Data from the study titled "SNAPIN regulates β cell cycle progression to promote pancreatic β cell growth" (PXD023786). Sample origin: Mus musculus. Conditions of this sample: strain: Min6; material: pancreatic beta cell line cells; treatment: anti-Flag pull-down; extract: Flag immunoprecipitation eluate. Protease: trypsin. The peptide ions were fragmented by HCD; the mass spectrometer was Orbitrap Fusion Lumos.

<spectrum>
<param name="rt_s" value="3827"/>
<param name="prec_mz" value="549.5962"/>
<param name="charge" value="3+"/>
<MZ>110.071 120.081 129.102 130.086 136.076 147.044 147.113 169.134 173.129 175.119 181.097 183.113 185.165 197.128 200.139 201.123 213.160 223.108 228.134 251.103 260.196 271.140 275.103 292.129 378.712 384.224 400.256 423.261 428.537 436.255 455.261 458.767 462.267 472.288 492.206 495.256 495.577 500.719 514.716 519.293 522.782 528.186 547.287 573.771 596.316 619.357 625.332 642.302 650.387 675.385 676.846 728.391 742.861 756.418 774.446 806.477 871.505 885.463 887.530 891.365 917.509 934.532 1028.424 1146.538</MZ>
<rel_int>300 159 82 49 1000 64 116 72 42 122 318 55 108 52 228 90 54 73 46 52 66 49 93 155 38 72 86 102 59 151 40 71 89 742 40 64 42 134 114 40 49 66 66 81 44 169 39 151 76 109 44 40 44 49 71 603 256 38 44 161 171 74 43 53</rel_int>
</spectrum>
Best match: YSLHGSMDHFPSLR (near certain)
Molecular formula: C73H107N21O21S; Mass error: -0.2 ppm; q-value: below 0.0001; Protein match: Tyrosine-protein kinase JAK1 (Jak1, P52332); Protein's organism: Mus musculus
Peak annotations: y1 +R (175.119), y4 +PSL (472.288), y5 +F (619.357), y6 +H (756.418), y6^2 (378.712), y10 (1146.538), y10^2 (573.771), y11^2 +H (642.302), y11^3 (428.537), b2 +YS (251.103), b8 (891.365), b9 +H (1028.424), b9^2 (514.716), y4-NH3 (455.261), y4-NH3^2 (228.134), a2 (223.108), internal SL-CO (173.129), internal SL-H2O (183.113), internal SL (201.123), imm H (110.071), imm F (120.081), imm Y (136.076)
Likely interfering peptide: YQGVNLYIK [z=2] - y1 (147.113), y2 (260.196), b2 (292.129), y3 (423.261), y5 (650.387), y7 (806.477), y8 (934.532)